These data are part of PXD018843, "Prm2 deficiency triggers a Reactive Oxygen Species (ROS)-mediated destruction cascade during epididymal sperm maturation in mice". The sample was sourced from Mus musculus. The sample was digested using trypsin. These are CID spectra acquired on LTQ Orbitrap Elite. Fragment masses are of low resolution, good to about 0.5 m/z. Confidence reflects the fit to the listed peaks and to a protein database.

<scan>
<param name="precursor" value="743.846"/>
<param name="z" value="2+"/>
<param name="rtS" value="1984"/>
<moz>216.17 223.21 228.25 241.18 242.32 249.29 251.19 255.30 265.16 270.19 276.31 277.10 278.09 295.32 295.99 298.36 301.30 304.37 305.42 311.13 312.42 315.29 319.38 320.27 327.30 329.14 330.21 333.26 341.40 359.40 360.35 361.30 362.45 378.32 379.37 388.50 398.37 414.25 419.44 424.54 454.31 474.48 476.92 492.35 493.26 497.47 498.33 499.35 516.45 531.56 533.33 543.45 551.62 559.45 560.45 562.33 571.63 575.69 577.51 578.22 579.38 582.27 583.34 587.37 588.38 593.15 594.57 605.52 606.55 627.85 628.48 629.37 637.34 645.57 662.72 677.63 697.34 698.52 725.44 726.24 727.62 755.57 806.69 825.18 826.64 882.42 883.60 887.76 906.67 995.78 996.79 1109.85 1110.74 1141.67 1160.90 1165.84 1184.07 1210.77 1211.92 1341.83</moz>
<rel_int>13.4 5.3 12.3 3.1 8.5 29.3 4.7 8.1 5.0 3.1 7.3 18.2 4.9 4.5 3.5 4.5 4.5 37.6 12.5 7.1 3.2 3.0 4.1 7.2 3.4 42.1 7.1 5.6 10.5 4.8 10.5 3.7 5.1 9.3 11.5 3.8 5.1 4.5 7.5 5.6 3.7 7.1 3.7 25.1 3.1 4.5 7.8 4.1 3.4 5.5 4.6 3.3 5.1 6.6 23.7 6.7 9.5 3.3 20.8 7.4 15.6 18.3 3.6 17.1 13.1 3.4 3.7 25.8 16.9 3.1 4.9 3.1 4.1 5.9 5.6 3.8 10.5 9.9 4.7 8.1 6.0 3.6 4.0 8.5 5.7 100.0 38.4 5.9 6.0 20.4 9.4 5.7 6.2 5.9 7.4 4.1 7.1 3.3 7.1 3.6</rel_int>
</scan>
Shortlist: {"IYTNIGQDYDER": "almost certain, 99%"}
Modifications: none
Theoretical neutral mass: 1485.6736 Da
Matched intensity: 41%
Source protein: Prohibitin (1700071K01Rik, Q3V2K0)
Position in protein: 106-117
Organism: Mus musculus
Order not shown by the fragments: I1-Y2, E11-R12
Ion assignments:
| m/z | ion |
|---|---|
| 249.29 | a2 |
| 277.10 | b2 |
| 304.37 | y2 |
| 360.35 | b3-H2O |
| 361.30 | b3-H2O 13C |
| 378.32 | b3 |
| 419.44 | y3 |
| 492.35 | b4 |
| 493.26 | b4 13C |
| 577.51 | a5 |
| 582.27 | y4 |
| 583.34 | y4 13C |
| 587.37 | b5-H2O |
| 605.52 | b5 |
| 697.34 | y5 |
| 825.18 | y6 |
| 882.42 | y7 |
| 883.60 | y7 13C |